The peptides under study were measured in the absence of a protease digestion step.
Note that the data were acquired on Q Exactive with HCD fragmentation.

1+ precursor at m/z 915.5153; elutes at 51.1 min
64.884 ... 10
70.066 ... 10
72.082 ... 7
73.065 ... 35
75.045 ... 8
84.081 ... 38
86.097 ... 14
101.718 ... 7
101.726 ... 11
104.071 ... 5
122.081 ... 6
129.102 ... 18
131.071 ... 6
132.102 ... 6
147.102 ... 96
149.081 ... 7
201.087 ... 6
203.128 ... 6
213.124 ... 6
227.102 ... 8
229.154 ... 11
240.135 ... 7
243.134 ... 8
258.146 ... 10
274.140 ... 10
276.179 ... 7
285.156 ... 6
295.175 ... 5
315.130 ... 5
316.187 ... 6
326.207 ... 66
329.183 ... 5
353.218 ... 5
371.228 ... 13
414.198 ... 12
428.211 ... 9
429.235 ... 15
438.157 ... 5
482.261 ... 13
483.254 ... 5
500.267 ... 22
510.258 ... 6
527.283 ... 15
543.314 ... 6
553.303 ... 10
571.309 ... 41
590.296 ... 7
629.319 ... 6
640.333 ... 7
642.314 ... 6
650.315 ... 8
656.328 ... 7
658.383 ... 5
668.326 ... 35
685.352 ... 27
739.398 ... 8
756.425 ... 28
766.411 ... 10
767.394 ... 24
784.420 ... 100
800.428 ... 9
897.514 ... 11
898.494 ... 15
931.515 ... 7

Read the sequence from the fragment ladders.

From precursor m/z 915.5153 and charge 1+, the neutral mass comes to 914.508 Da.

b ladder (N-terminus first), start = proton (1.007):
b2 258.146: +257.139 = a gap that may be E + K, or R + T (this step gives no order)
b3 371.228: +113.082 = L/I
b4 500.267: +129.039 = E
b5 571.309: +71.042 = A
b6 685.352: +114.043 = N
b7 784.420: +99.068 = V
What is left from the last b ion to MH+ less water: 113.08 = L/I

So far the sequence reads {257.139}LEANVL, with masses in place of the unread parts. I and L are not distinguished.

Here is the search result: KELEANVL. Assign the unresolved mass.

257.139: KE, 257.138 by calculation
Calculated mass 914.507 Da; observed 914.508 Da.

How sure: high, 99%
Annotated peaks: y1 +L at 132.10, y6 at 658.38, b2 +KE at 258.15, b3 +L at 371.23, b4 +E at 500.27, b5 +A at 571.31, b6 +N at 685.35, b7 +V at 784.42, y5-18 at 527.28, b4-18 at 482.26, b5-18 at 553.30, b6-17 at 668.33, b7-18 at 766.41, b7-17 at 767.39, a5 at 543.31, a7 at 756.43, parent-18 at 897.51, parent-17 at 898.49, EA internal at 201.09, EL internal at 243.13, ANV internal at 285.16, EAN internal at 315.13, EANV internal at 414.20, LEAN internal at 428.21, immonium V at 72.08, immonium K-17 at 84.08, immonium L/I at 86.10